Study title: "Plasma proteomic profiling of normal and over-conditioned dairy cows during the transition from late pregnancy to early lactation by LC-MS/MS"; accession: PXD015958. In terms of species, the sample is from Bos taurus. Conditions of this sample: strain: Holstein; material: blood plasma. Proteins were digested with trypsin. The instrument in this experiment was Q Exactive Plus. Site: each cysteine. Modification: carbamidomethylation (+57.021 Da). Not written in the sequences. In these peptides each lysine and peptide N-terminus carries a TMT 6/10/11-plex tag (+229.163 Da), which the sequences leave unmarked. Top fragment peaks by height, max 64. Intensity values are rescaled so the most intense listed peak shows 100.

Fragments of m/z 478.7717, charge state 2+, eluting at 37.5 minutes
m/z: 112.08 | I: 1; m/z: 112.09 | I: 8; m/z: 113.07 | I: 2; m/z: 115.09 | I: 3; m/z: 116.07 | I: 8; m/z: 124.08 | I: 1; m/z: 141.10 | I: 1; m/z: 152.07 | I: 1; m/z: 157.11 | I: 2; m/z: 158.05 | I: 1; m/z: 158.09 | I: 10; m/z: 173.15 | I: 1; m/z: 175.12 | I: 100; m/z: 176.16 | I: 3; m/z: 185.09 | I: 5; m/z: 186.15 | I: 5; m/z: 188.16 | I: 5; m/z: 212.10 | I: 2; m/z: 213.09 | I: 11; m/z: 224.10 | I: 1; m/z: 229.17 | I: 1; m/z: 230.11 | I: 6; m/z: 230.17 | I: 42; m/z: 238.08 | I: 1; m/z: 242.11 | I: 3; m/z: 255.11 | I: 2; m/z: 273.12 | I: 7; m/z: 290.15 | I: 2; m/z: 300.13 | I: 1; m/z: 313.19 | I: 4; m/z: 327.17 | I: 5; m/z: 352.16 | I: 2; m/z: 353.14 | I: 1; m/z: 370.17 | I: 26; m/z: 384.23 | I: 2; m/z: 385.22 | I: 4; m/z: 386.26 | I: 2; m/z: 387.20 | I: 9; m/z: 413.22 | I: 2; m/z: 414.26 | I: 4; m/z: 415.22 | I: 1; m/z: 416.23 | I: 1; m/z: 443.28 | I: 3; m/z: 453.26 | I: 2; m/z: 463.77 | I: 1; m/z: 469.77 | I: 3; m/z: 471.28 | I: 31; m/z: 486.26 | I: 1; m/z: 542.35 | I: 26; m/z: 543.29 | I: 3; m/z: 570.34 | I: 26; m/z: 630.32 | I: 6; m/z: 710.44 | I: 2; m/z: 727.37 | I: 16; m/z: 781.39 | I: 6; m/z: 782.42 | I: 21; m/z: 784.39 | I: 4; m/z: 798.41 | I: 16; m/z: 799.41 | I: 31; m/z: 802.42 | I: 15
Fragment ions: 175.12 y1 +R | 290.15 y2 +D | 387.20 y3 +P | 486.26 y4 +V | 543.29 y5 +G | 630.32 y6 +S | 414.26 b2 +PS | 471.28 b3 +G | 570.34 b4 +V | 782.42 b6 +PD | 157.11 y1-H2O | 158.09 y1-NH3 | 273.12 y2-NH3 | 370.17 y3-NH3 | 453.26 b3-H2O | 386.26 a2 | 443.28 a3 | 542.35 a4 | 469.77 precursor-H2O++ | 185.09 int. PD-CO | 213.09 int. PD | 112.09 immonium R-NH3 | 230.17 tag ion
Plausible peptides:
- PSGVPDR (99%)
Mods: only the fixed ones | Calculated mass: 955.5290 Da | Matched intensity: 68% | Bond coverage: 6 of 6 | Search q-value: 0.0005 | Neutral mass: 955.529 Da